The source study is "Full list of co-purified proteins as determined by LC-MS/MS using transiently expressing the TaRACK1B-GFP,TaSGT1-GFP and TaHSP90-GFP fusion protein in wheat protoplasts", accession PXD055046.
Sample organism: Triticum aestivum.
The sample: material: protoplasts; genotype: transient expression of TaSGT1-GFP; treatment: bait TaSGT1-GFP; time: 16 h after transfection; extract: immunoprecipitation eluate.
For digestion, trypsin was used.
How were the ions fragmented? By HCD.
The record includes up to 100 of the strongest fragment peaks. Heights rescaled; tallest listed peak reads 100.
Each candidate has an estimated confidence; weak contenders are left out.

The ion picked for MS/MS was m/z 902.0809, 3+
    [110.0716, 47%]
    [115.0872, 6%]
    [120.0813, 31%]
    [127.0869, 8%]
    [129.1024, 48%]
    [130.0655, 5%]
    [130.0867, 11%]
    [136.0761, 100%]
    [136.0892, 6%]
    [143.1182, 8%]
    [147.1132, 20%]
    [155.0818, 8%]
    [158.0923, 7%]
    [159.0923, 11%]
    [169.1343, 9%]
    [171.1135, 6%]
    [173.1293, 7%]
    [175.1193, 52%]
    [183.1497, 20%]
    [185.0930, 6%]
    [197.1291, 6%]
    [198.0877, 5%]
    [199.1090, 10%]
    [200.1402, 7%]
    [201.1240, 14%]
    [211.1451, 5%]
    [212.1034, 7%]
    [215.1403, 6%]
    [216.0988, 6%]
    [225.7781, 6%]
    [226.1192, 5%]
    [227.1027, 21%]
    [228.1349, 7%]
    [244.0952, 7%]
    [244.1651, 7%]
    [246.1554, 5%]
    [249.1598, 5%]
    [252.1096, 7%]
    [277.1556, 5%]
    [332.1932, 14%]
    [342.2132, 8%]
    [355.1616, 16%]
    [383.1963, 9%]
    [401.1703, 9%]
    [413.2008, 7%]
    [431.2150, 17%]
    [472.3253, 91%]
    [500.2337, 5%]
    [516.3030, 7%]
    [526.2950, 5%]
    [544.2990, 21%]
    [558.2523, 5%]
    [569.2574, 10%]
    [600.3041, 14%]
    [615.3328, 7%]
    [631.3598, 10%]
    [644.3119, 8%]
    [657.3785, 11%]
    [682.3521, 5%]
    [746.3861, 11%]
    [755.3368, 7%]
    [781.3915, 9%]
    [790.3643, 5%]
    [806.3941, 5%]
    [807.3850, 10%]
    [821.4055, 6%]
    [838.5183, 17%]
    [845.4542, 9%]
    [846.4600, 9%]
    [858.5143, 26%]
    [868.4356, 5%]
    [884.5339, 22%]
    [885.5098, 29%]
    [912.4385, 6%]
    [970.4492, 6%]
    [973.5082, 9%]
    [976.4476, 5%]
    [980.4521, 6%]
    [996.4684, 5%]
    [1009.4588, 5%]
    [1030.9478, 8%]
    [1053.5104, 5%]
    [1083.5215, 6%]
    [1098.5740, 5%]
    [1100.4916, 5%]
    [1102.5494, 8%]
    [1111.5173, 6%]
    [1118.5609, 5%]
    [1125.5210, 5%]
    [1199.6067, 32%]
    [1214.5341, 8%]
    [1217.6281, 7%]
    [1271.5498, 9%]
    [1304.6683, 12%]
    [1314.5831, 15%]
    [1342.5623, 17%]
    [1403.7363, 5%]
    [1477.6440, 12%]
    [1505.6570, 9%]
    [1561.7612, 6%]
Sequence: GGRPEFYYEDGAYPEQVDWIGQK
Assignment confidence: 99%
Modifications: none; Monoisotopic mass: 2703.2241 Da; Explained intensity: 39%; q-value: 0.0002
Fragment assignments:
- immonium F, 120.0813
- y1-H2O, 129.1024
- y1-NH3, 130.0867
- immonium Y, 136.0761
- y1, 147.1132
- immonium W, 159.0923
- internal DGA, 244.0952
- y3, 332.1932
- internal PEQ, 355.1616
- internal PEQVD, 569.2574
- y10(2+), 600.3041
- y5, 631.3598
- b6, 644.3119
- y6, 746.3861
- internal PEQVDW, 755.3368
- b7-NH3, 790.3643
- b7, 807.3850
- y7, 845.4542
- y7 13C, 846.4600
- b8, 970.4492
- y8, 973.5082
- y17(2+), 1030.9478
- y9, 1102.5494
- y10, 1199.6067
- b10, 1214.5341
- b11, 1271.5498
- a12, 1314.5831
- b12, 1342.5623
- a13, 1477.6440
- b13, 1505.6570